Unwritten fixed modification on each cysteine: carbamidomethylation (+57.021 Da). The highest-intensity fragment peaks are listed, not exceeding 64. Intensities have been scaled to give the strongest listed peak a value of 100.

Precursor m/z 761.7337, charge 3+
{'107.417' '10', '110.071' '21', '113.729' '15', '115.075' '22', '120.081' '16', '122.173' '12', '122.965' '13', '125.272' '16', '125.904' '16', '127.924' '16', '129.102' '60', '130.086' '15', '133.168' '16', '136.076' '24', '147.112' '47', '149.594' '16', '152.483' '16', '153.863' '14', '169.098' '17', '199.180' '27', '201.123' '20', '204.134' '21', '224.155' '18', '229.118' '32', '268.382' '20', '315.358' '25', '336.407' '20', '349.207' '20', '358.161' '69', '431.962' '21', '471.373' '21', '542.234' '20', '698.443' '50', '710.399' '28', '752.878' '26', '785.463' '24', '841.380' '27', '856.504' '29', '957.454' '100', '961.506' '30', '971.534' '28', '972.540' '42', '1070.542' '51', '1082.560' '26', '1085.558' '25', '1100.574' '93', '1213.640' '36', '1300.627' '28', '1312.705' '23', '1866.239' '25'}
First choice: IDEVKEDQIIEDAFQHLLK
Confidence in the match: 99%
Other contenders: n/a
Mods: none | Monoisotopic mass: 2282.1794 Da | Cleavages seen: 10 of 18 | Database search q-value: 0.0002
Annotation:
{'107.417' '10' ?, '110.071' '21' imm(H), '113.729' '15' ?, '115.075' '22' ?, '120.081' '16' imm(F), '122.173' '12' ?, '122.965' '13' ?, '125.272' '16' ?, '125.904' '16' ?, '127.924' '16' ?, '129.102' '60' y1-H2O, '130.086' '15' y1-NH3, '133.168' '16' ?, '136.076' '24' ?, '147.112' '47' y1, '149.594' '16' ?, '152.483' '16' ?, '153.863' '14' ?, '169.098' '17' ?, '199.180' '27' ?, '201.123' '20' a2, '204.134' '21' ?, '224.155' '18' ?, '229.118' '32' b2, '268.382' '20' ?, '315.358' '25' ?, '336.407' '20' ?, '349.207' '20' ?, '358.161' '69' b3, '431.962' '21' ?, '471.373' '21' ?, '542.234' '20' ?, '698.443' '50' ?, '710.399' '28' ?, '752.878' '26' ?, '785.463' '24' y6, '841.380' '27' ?, '856.504' '29' y7, '957.454' '100' b8, '961.506' '30' ?, '971.534' '28' y8, '972.540' '42' ?, '1070.542' '51' b9, '1082.560' '26' y9-H2O, '1085.558' '25' y18++, '1100.574' '93' y9, '1213.640' '36' ?, '1300.627' '28' ?, '1312.705' '23' ?, '1866.239' '25' ?}

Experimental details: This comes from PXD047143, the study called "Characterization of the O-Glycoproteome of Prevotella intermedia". The sample was obtained from Prevotella intermedia ATCC 25611 = DSM 20706. Recorded for this sample: strain: ATCC 25611. The proteins underwent trypsin digestion. The instrument used was Orbitrap Fusion Lumos.